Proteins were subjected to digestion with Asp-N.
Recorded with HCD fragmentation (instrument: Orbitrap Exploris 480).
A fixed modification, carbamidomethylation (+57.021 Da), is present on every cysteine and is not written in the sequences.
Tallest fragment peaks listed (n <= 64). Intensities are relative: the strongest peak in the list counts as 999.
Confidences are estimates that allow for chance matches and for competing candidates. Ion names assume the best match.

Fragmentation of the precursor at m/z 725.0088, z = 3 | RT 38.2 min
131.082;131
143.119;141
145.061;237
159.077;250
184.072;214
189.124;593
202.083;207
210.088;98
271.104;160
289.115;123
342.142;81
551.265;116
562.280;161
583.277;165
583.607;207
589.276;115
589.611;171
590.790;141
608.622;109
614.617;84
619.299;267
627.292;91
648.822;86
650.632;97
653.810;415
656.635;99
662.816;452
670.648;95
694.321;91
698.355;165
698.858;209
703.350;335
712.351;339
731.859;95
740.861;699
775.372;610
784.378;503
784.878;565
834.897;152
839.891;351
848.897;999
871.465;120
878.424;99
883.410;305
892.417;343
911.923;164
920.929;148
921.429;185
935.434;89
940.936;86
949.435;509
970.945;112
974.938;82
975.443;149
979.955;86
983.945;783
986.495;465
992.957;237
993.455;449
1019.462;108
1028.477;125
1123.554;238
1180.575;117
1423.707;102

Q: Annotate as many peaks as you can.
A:
y2 +AV 189.124
y12 993.455
b2 +GS 145.061
b9 871.465
b10 +D 986.495
b11 +H 1123.554
b11++ 562.280
b12 +G 1180.575
b12++ 590.790
b13++ +G 619.299
b14++ +S 662.816
b15 +V 1423.707
b15++ 712.351
b16++ +G 740.861
b17++ +S 784.378
b18++ +E 848.897
b19++ +S 892.417
b20++ +G 920.929
b21++ +G 949.435
b22++ +S 992.957
b23++ +A 1028.477
y12-H2O 975.443
b14-H2O++ 653.810
b15-H2O++ 703.350
b16-H2O++ 731.859
b17-H2O++ 775.372
b18-H2O++ 839.891
b19-H2O++ 883.410
b20-H2O++ 911.923
b22-H2O++ 983.945
b23-H2O++ 1019.462
int SA-CO 131.082
int SA 159.077
int GGS-H2O 184.072
int GGS 202.083
int SGGS 289.115
b17++ isotope 784.878
b20++ isotope 921.429

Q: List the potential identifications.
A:
- GSTLRTSPADHGGSVGSESGGSAV	99%